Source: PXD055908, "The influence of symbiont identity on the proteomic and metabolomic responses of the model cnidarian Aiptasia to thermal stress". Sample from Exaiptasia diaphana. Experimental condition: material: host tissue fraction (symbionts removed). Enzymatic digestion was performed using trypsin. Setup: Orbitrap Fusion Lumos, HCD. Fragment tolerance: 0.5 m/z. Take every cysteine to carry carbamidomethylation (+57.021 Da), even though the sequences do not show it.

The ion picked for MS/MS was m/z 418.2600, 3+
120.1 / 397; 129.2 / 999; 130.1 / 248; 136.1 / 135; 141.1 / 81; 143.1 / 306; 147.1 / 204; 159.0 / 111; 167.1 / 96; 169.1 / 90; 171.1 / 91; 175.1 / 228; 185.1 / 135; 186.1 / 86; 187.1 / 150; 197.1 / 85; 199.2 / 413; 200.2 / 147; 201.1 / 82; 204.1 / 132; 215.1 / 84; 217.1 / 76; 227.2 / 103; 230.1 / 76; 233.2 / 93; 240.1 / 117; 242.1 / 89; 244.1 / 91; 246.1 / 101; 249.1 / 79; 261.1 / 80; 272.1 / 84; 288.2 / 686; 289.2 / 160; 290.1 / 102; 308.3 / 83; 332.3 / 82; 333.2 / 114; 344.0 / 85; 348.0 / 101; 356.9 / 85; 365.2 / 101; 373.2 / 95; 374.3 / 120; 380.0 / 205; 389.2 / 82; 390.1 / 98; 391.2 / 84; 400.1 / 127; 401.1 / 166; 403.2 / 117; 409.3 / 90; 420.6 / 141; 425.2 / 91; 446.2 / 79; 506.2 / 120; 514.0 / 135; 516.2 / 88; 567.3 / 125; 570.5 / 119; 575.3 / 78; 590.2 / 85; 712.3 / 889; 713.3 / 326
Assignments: y1 175.1, a2 199.2, b2 227.2, y2 288.2, y5^2+ 308.3, y6^2+ 356.9, y3 403.2, y9^2+ 514.0, y4 516.2, y10^2+ 570.5, y6 712.3, y6 iso1 713.3
Ranked matches:
#1 LLGEKPVLDIR 99%
Modifications: none
Mass error: +2.5 ppm
Intensity explained: 32%